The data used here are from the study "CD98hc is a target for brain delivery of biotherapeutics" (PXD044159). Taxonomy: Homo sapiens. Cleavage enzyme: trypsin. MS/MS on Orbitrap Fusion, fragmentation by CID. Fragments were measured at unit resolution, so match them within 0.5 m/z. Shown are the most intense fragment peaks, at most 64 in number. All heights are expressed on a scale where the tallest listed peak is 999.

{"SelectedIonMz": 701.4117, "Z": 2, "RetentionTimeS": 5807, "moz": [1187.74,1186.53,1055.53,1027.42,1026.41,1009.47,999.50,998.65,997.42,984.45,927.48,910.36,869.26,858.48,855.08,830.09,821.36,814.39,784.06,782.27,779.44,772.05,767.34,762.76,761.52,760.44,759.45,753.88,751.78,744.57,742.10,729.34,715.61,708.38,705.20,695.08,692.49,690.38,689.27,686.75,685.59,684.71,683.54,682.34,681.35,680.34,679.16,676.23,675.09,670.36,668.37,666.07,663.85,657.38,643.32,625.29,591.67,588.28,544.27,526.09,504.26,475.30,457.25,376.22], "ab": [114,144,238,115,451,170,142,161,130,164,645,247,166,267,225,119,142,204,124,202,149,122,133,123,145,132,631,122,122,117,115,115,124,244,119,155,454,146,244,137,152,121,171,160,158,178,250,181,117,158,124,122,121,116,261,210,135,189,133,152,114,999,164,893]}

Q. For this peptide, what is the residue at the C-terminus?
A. Lysine, symbol K.

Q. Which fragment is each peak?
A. y1 (376.22) | y2 (475.30) | y3 (588.28) | y5 (759.45) | y6 (858.48) | b5 (544.27) | b6 (643.32) | b8 (814.39) | b9 (927.48) | b10 (1026.41) | y2-18 (457.25) | b6-18 (625.29) | b7-18 (682.34) | b9-17 (910.36) | b10-17 (1009.47) | parent-18^2 (692.49) | y5 13C (760.44) | b10 13C (1027.42)

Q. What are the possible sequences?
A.
* TLEEAVGNIVK[TMT6plex]: high

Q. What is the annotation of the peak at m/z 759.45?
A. The ion at m/z 759.45 is y5, corresponding to the last 5 residues (GNIVK), charge 1+.

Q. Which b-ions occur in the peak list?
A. b5, b6, b8, b9 and b10.

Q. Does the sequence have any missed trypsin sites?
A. Count: 0.

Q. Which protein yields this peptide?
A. Coatomer subunit gamma-1 (COPG1, Q9Y678), residues 796 to 806.